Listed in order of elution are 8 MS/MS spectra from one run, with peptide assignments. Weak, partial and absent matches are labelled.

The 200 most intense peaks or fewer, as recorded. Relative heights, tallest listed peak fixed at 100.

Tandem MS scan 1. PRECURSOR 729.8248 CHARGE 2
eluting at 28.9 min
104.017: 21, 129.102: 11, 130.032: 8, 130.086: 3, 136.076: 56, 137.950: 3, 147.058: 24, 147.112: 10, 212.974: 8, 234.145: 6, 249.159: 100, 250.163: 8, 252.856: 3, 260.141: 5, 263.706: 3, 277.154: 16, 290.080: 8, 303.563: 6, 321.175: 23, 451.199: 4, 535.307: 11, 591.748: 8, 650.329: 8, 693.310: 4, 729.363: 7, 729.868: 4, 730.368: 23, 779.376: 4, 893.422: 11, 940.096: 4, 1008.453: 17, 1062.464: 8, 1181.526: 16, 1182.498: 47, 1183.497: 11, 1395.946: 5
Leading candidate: YIC(pam)DNQ(deam)DTISSK
Probability correct: 0.90
Competing matches: YIC(pam)DN(deam)QDTISSK [0.05]
These differ only in where the modification sits.
Molecular formula: C60H95N15O25S
Precursor mass error: +0.4 ppm
Bonds covered: 9 of 11
Taxon: Bos taurus
Peak annotations for the leading candidate: 249.159 -> a2 | 136.076 -> Imm-Y | 1182.498 -> y10 | 321.175 -> y3 | 1008.453 -> y9 | 277.154 -> b2 | 1183.497 -> y10 13C | 129.102 -> y1-H2O | 535.307 -> y5 | 893.422 -> y8 | 147.112 -> y1 | 650.329 -> y6 | 591.748 -> y10^2+ | 290.080 -> int(C(pam)D) | 250.163 -> a2 13C | 234.145 -> y2 | 779.376 -> y7 | 451.199 -> b3 | 130.086 -> y1-NH3

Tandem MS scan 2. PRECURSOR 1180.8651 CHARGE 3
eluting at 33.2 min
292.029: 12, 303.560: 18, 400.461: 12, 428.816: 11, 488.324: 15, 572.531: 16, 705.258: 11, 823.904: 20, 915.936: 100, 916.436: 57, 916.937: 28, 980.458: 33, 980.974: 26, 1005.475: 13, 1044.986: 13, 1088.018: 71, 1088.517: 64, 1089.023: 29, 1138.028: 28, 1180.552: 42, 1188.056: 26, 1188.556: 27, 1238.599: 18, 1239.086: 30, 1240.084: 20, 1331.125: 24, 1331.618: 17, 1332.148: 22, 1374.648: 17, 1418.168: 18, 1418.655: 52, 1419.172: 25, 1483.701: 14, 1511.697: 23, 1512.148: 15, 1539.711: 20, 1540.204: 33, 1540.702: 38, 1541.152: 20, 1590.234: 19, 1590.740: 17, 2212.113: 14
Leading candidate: SDSATGGESSGQTTVSQEPSGC(pam)SNQRPTEDLTVR selected as M+1
Probability correct: 0.90
Molecular formula: C138H227N45O62S
Bonds covered: 12 of 33
Taxon: Bos taurus
Peak annotations: 915.936 -> y16^2+ | 1088.018 -> y19^2+ | 1088.517 -> y19^2+ 13C | 916.436 -> y16^2+ 13C | 1540.702 -> y29^2+ 13C2 | 1540.204 -> y29^2+ 13C | 980.458 -> y17^2+ | 1089.023 -> y19^2+ 13C2 | 916.937 -> y16^2+ 13C2 | 1188.556 -> y21^2+ 13C | 1188.056 -> y21^2+ | 1331.125 -> y24^2+ | 823.904 -> y14^2+ | 1539.711 -> y29^2+ | 1590.234 -> y30^2+ | 1418.168 -> y26^2+ | 1238.599 -> y22^2+ | 1590.740 -> y30^2+ 13C | 1374.648 -> y25^2+ | 1331.618 -> y24^2+ 13C | 488.324 -> y4 | 705.258 -> b8

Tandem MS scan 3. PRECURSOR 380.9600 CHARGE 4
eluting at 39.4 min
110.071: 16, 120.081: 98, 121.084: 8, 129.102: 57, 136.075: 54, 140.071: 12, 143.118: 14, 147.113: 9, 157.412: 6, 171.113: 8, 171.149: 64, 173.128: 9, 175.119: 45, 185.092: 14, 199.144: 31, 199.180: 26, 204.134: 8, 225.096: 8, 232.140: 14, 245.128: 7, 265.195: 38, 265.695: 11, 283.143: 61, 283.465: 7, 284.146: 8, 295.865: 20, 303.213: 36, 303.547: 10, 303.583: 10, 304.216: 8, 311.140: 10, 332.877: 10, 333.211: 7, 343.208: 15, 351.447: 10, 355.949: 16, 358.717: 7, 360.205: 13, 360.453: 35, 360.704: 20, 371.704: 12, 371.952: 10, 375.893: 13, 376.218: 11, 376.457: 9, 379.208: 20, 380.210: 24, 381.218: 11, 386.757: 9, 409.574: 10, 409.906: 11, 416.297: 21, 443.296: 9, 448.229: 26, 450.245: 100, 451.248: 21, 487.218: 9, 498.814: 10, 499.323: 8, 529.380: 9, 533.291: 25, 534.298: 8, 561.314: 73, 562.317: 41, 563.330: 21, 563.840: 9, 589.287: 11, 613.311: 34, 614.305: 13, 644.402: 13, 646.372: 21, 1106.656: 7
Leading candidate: QTM(ox)EELKDLLKR selected as M+1
Probability correct: 0.99
Molecular formula: C64H114N18O22S
Bonds covered: 7 of 11
Taxon: Bos taurus
Peak annotations: 175.119 -> y1 | 265.195 -> y4^2+ | 303.213 -> y2 | 416.297 -> y3 | 563.330 -> y9-H2O^2+ | 295.865 -> y7^3+ | 644.402 -> y5 | 265.695 -> y4^2+ 13C | 498.814 -> y8-H2O^2+ | 386.757 -> y6^2+ | 376.457 -> precursor-NH3^4+ | 443.296 -> y7^2+ | 487.218 -> b8-H2O^2+ | 529.380 -> y4 | 304.216 -> y2 13C

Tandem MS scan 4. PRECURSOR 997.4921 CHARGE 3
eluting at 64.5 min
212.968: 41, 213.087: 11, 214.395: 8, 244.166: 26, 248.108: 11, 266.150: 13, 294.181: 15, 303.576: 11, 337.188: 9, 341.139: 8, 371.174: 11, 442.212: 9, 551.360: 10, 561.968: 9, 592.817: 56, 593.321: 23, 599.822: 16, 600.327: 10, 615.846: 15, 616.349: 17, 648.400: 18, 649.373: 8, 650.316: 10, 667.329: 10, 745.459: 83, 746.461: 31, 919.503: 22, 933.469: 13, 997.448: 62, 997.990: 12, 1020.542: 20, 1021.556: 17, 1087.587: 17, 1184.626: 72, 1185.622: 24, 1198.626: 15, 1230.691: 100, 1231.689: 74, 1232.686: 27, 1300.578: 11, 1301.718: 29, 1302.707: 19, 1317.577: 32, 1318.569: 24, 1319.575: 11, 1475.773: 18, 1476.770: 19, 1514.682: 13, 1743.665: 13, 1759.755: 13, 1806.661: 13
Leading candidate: C(pam)TEEGKWSPDLPVC(pam)APITC(pam)PPPPIPK selected as M+2
Probability correct: 0.90
Molecular formula: C134H210N32O39S3
Bonds covered: 10 of 25
Taxon: Bos taurus
Peak annotations: 1230.691 -> y11 | 745.459 -> y7 | 1231.689 -> y11 13C | 1317.577 -> b11 | 746.461 -> y7 13C | 1301.718 -> y12 | 1232.686 -> y11 13C2 | 244.166 -> y2 | 1318.569 -> b11 13C | 919.503 -> y8 | 1020.542 -> y9 | 1476.770 -> y13 13C | 1475.773 -> y13 | 648.400 -> y6 | 616.349 -> y11^2+ 13C | 615.846 -> y11^2+ | 213.087 -> int(PD) | 371.174 -> int(PVC(pam)) | 248.108 -> a2 | 1319.575 -> b11 13C2 | 551.360 -> y5 | 442.212 -> int(PVC(pam)A)

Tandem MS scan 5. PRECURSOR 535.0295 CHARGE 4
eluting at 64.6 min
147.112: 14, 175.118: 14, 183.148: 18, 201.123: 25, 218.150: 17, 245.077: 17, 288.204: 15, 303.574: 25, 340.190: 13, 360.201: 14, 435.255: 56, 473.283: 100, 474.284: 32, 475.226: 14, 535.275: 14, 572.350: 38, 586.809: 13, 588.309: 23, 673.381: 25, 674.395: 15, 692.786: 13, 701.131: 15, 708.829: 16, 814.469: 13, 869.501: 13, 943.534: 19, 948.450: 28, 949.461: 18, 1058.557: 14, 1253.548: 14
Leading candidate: DENPKQHVPLEEFVANLR selected as M+2
Probability correct: 0.90
Molecular formula: C94H147N27O30
Bonds covered: 7 of 17
Taxon: Bos taurus
Peak annotations: 473.283 -> y4 | 572.350 -> y5 | 474.284 -> y4 13C | 948.450 -> b8 | 949.461 -> b8 13C | 245.077 -> b2 | 708.829 -> b12^2+ | 288.204 -> y2 | 175.118 -> y1

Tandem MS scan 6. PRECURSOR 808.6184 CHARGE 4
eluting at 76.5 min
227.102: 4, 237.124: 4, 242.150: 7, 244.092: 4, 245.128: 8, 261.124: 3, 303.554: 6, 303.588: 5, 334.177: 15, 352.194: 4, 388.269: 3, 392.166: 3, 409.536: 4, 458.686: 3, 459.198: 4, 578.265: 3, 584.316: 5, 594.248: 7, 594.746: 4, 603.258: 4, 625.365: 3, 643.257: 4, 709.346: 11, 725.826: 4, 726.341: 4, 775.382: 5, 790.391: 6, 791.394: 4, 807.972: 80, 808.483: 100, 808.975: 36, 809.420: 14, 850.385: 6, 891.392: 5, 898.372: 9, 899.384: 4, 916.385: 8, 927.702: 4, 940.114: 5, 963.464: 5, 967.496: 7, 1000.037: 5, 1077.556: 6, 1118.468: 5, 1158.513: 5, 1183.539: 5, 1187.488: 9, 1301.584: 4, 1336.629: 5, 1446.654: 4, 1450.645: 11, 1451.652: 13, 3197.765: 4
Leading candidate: DSFHSSPASMASLQPTSSDIYRDPFGNPFA selected as M+2
Probability correct: 0.45
Competing matches: DSFHSSPASMASLQPTSSDIYRDPFGN(deam)PFA selected as M+1 [0.15]
Either deamidation, or the instrument picked a heavier isotope.
Peak annotations for the leading candidate: 334.177 -> y3 | 898.372 -> b9-H2O | 1187.488 -> b12-H2O | 916.385 -> b9 | 594.248 -> b12-H2O^2+ | 1118.468 -> b11 | 1183.539 -> y10 | 1446.654 -> b14 | 594.746 -> b12-H2O^2+ 13C | 603.258 -> b12^2+ | 237.124 -> y2 | 459.198 -> int(SFHS) | 643.257 -> b6-H2O | 458.686 -> b9^2+

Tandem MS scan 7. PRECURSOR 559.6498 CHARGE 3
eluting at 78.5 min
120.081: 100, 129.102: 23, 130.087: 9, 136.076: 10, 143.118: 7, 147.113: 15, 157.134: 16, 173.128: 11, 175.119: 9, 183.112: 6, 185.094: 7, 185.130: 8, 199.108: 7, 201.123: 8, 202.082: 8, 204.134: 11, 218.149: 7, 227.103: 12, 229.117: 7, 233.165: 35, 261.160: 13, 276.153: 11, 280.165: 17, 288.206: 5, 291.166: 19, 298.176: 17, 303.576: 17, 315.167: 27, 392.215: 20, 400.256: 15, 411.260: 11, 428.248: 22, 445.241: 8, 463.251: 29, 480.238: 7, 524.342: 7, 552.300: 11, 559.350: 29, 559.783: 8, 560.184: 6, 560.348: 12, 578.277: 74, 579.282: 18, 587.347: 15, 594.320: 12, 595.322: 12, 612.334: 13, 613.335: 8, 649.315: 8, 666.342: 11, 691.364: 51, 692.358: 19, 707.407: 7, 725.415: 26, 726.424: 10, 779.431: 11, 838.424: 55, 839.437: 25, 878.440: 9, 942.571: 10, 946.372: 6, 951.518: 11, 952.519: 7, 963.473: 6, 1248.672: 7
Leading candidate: ISNIPSLIFLDATSGK selected as M+1
Probability correct: 0.99
Molecular formula: C76H126N18O24
Bonds covered: 13 of 15
Taxon: Bos taurus
Peak annotations: 120.081 -> Imm-F | 578.277 -> y6 | 838.424 -> y8 | 691.364 -> y7 | 233.165 -> int(IF-CO) | 463.251 -> y5 | 315.167 -> b3 | 725.415 -> b7 | 129.102 -> y1-H2O | 428.248 -> b4 | 392.215 -> y4 | 291.166 -> y3 | 579.282 -> y6 13C | 298.176 -> int(IPS) | 280.165 -> int(IPS-H2O) | 400.256 -> a4 | 147.113 -> y1 | 612.334 -> b6 | 261.160 -> int(IF) | 594.320 -> b6-H2O | 595.322 -> b6-H2O 13C | 951.518 -> y9 | 173.128 -> a2 | 204.134 -> y2 | 411.260 -> int(IPSL) | 726.424 -> b7 13C | 130.087 -> y1-NH3 | 201.123 -> b2 | 445.241 -> y5-H2O | 202.082 -> int(SN) | 613.335 -> b6 13C | 1248.672 -> y12 | 707.407 -> b7-H2O | 229.117 -> int(LD) | 952.519 -> y9 13C | 183.112 -> b2-H2O

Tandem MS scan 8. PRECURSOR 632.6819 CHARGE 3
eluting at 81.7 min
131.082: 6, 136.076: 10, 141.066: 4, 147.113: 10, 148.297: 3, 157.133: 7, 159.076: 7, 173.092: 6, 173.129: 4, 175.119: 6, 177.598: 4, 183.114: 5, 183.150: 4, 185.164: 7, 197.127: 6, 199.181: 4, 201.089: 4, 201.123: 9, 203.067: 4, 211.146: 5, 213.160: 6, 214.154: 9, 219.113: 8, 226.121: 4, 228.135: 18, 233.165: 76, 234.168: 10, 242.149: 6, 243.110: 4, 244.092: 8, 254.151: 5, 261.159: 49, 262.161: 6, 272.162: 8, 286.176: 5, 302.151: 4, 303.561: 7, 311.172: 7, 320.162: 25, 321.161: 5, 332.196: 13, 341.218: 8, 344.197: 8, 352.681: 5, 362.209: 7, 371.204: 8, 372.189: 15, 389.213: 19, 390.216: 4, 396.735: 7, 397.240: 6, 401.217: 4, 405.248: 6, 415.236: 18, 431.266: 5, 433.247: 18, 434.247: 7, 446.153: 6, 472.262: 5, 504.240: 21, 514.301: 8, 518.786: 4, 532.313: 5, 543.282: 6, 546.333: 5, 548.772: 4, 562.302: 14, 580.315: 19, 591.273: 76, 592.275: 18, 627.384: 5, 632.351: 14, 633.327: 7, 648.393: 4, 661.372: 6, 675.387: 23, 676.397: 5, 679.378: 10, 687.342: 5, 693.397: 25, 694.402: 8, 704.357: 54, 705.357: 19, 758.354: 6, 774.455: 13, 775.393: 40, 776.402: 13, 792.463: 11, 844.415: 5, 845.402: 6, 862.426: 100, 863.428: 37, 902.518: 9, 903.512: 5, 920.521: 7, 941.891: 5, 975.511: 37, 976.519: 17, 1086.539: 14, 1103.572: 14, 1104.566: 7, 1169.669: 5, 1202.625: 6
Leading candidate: FLTAFLVQISALSDQNK selected as M+1
Probability correct: 0.99
Molecular formula: C87H139N21O26
Bonds covered: 15 of 16
Taxon: Bos taurus
Peak annotations: 862.426 -> y8 | 233.165 -> a2 | 591.273 -> y5 | 704.357 -> y6 | 261.159 -> b2 | 775.393 -> y7 | 863.428 -> y8 13C | 975.511 -> y9 | 693.397 -> b6 | 320.162 -> int(TAF) | 675.387 -> b6-H2O | 504.240 -> y4 | 389.213 -> y3 | 705.357 -> y6 13C | 580.315 -> b5 | 592.275 -> y5 13C | 228.135 -> int(VQ) | 433.247 -> b4 | 415.236 -> b4-H2O | 976.519 -> y9 13C | 372.189 -> y3-NH3 | 632.351 -> precursor^3+ | 562.302 -> b5-H2O | 1103.572 -> y10 | 1086.539 -> y10-NH3 | 776.402 -> y7 13C | 332.196 -> int(AFL) | 774.455 -> b7-H2O | 792.463 -> b7 | 147.113 -> y1 | 234.168 -> a2 13C | 201.123 -> int(IS) | 214.154 -> int(QI-CO) | 902.518 -> b8-H2O | 219.113 -> int(AF) | 371.204 -> y3-H2O | 694.402 -> b6 13C | 341.218 -> int(LVQ) | 244.092 -> int(DQ) | 272.162 -> int(ISA) | 344.197 -> b3-H2O | 1104.566 -> y10 13C | 185.164 -> int(LV-CO) | 434.247 -> b4 13C | 159.076 -> int(SA) | 920.521 -> b8 | 362.209 -> b3 | 173.092 -> int(TA) | 262.161 -> b2 13C | 1202.625 -> y11 | 213.160 -> int(LV) | 543.282 -> y10-H2O^2+ | 845.402 -> y8-NH3 | 131.082 -> y2^2+ | 242.149 -> int(QI) | 405.248 -> a4 | 254.151 -> int(ISA-H2O) | 431.266 -> int(AFLV) | 352.681 -> y6^2+ | 844.415 -> y8-H2O | 286.176 -> int(LTA) | 183.114 -> int(IS-H2O) | 141.066 -> int(SA-H2O) | 173.129 -> int(IS-CO) | 302.151 -> int(TAF-H2O) | 203.067 -> int(SD) | 390.216 -> y3 13C | 243.110 -> int(QN)

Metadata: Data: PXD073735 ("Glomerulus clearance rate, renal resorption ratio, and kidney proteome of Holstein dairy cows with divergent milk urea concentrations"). The sample comes from Bos taurus. Experimental condition: strain: German Holstein; material: kidney cortex and medulla; medium: total mixed ration, 15% crude protein. Enzymatic digestion was performed using trypsin. For these measurements the instrument was Q Exactive HF.